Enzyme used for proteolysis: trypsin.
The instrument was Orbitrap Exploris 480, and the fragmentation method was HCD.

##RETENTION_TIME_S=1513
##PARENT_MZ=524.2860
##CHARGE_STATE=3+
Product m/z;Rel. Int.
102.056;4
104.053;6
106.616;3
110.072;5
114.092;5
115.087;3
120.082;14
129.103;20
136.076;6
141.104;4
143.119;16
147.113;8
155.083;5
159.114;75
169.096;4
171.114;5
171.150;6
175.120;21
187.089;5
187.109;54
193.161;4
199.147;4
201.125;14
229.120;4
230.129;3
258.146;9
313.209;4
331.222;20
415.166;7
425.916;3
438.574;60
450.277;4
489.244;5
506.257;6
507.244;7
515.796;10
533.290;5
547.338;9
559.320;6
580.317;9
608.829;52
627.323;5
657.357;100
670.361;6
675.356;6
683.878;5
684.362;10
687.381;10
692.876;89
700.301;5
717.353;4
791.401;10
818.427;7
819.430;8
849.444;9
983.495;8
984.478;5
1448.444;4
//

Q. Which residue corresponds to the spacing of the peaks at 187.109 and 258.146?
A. Difference 71.037, in line with alanine (A) (residue mass 71.037).

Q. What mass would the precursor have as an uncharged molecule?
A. The expression (m/z − 1.00728) × 3 evaluates to 1569.836 Da.

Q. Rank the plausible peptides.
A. SVAPGEMLVIQDRR
Assignment confidence: confident, 99%

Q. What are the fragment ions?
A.
* 102.056 = Imm-E
* 104.053 = Imm-M
* 143.119 = int VA-CO
* 155.083 = int PG
* 159.114 = a2
* 169.096 = b2-H2O
* 171.114 = int VA
* 175.120 = y1
* 187.109 = b2
* 258.146 = b3
* 313.209 = y2-H2O
* 331.222 = y2
* 415.166 = int PGEM
* 438.574 = y11 3+
* 450.277 = y7 2+
* 515.796 = y8 2+
* 580.317 = y9 2+
* 608.829 = y10 2+
* 627.323 = int PGEMLV
* 657.357 = y11 2+
* 670.361 = y5-NH3
* 683.878 = y12-H2O 2+
* 684.362 = y12-NH3 2+
* 692.876 = y12 2+